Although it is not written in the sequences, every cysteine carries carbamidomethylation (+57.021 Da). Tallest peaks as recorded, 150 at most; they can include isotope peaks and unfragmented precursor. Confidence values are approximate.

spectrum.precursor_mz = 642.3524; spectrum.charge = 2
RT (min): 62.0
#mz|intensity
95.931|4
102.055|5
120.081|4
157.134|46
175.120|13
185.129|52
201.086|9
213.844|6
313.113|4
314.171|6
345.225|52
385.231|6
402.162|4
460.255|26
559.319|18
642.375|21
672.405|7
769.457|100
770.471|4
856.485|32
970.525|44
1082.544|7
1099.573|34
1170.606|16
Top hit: IAENSPLVDGIR 99%
Modified residues: none; Error: +1.7 ppm; Matched intensity: 92%; Measured neutral mass: 1282.690 Da; Stretches of unproven order: G10-I11
Fragment assignments: 102.055 -> imm E; 157.134 -> a(2); 175.120 -> y(1); 185.129 -> b(2); 201.086 -> int AE; 314.171 -> b(3); 345.225 -> y(3); 385.231 -> y(7)²⁺; 402.162 -> int AENS; 460.255 -> y(4); 559.319 -> y(5); 672.405 -> y(6); 769.457 -> y(7); 856.485 -> y(8); 970.525 -> y(9); 1082.544 -> y(10)-NH3; 1099.573 -> y(10); 1170.606 -> y(11)

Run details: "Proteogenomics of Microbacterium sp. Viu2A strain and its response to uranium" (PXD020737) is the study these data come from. The sample was prepared from Microbacterium sp. Conditions of this sample: strain: Viu2A. Enzyme used for proteolysis: trypsin. Instrument of acquisition: Q Exactive HF.